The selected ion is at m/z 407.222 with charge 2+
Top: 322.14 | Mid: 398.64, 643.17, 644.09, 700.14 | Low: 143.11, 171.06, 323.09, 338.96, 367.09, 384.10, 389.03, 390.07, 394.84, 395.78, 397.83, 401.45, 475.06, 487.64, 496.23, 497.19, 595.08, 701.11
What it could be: {"GLPAWNR": 0.70}
Observed mass: 812.429 Da
Fragment annotation: 171.06 (b2); 322.14 (y5(2+)); 475.06 (y3); 643.17 (y5); 644.09 (y5 M+1)

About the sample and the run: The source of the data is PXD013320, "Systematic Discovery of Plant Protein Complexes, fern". Sample species: Ceratopteris richardii. Sample details: run type: fraction series; material: frond extract; extract: native extract, size exclusion chromatography. Digestion of the proteins employed trypsin. Spectrometer: Orbitrap Fusion. Expect fragment mass errors of up to 0.5 m/z.